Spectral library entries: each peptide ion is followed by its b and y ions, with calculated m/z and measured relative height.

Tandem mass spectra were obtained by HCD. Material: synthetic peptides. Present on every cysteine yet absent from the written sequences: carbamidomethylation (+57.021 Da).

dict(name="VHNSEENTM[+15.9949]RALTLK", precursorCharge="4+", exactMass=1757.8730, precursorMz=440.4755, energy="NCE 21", peaks={810.338: (1.00, "b(7)+"), 696.295: (12.00, "b(6)+"), 661.343: (3.00, "y(11)++"), 596.821: (79.98, "y(10)++"), 567.252: (37.01, "b(5)+"), 532.300: (100.00, "y(9)++"), 475.279: (45.00, "y(8)++"), 474.329: (3.00, "y(4)+"), 441.231: (22.00, "y(11)+++"), 438.210: (27.00, "b(4)+"), 424.755: (14.00, "y(7)++"), 361.245: (6.00, "y(3)+"), 355.202: (4.00, "y(9)+++"), 351.237: (2.00, "y(6)++"), 351.178: (12.00, "b(3)+"), 348.651: (16.00, "b(6)++"), 317.188: (4.00, "y(8)+++"), 284.130: (26.00, "b(5)++"), 260.197: (3.00, "y(2)+"), 237.135: (17.00, "b(2)+"), 219.608: (1.00, "b(4)++"), 147.113: (5.00, "y(1)+")})

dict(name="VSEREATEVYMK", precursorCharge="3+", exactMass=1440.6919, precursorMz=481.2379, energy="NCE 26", peaks={902.421: (5.00, "b(8)+"), 773.379: (1.00, "b(7)+"), 770.375: (3.00, "y(6)+"), 672.331: (60.99, "b(6)+"), 671.819: (100.00, "y(11)++"), 669.328: (5.00, "y(5)+"), 628.303: (21.00, "y(10)++"), 563.782: (2.00, "y(9)++"), 540.285: (6.00, "y(4)+"), 472.251: (10.00, "b(4)+"), 451.714: (2.00, "b(8)++"), 441.217: (6.00, "y(3)+"), 387.193: (1.00, "b(7)++"), 278.153: (4.00, "y(2)+"), 187.108: (4.00, "b(2)+"), 147.113: (3.00, "y(1)+")})

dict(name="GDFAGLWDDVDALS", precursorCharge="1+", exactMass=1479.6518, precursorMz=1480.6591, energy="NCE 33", peaks={1262.532: (9.00, "b(12)+"), 1076.468: (10.00, "b(10)+"), 977.400: (10.00, "b(9)+"), 862.373: (18.99, "b(8)+"), 747.346: (50.98, "b(7)+"), 561.267: (100.00, "b(6)+"), 448.183: (68.02, "b(5)+"), 391.161: (41.99, "b(4)+"), 320.124: (33.01, "b(3)+")})

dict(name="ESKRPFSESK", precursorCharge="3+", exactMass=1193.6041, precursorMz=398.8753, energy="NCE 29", peaks={832.431: (14.00, "b(7)+"), 694.341: (28.00, "y(6)+"), 597.288: (12.00, "y(5)+"), 533.288: (56.98, "y(9)++"), 524.757: (36.01, "b(9)++"), 489.772: (27.00, "y(8)++"), 450.219: (54.00, "y(4)+"), 425.725: (43.99, "y(7)++"), 347.674: (10.00, "y(6)++"), 234.145: (100.00, "y(2)+"), 217.082: (24.00, "b(2)+"), 147.113: (64.99, "y(1)+")})